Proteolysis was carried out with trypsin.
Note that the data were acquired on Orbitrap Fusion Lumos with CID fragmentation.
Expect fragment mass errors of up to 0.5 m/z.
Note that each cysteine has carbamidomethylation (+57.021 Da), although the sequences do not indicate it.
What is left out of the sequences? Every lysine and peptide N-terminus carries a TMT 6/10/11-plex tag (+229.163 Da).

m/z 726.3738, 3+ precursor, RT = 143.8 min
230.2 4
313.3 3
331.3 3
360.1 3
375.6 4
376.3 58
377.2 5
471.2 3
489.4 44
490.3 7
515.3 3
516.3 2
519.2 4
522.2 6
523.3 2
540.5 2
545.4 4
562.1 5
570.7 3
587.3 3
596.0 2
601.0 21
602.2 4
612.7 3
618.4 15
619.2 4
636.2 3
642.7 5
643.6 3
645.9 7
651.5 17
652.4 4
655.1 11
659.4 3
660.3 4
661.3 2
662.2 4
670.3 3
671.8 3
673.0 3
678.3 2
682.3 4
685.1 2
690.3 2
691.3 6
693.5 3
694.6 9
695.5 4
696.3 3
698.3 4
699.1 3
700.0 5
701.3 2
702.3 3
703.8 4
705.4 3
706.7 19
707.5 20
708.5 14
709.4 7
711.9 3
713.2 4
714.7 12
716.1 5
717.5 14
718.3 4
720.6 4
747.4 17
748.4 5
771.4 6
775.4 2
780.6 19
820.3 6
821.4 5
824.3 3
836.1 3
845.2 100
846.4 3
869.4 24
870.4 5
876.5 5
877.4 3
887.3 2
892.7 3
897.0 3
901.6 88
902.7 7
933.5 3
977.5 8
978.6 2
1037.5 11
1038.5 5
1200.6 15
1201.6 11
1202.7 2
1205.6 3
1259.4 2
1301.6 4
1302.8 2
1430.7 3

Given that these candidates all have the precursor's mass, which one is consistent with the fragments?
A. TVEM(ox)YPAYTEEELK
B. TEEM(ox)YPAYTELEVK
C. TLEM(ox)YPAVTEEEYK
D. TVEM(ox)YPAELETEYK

The answer is A.

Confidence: 99%
Annotated peaks:
376.3  y1
489.4  y2
618.4  y3
747.4  y4
876.5  y5
977.5  y6
655.1  y9²⁺
331.3  b1
869.4  b5
1037.5  b7
1200.6  b8
601.0  b8²⁺
1301.6  b9
651.5  b9²⁺
1430.7  b10
780.6  b11²⁺
845.2  b12²⁺
901.6  b13²⁺
377.2  y1 M+1
490.3  y2 M+1
619.2  y3 M+1
748.4  y4 M+1
870.4  b5 M+1
877.4  y5 M+1
978.6  y6 M+1
1038.5  b7 M+1
1201.6  b8 M+1
1302.8  b9 M+1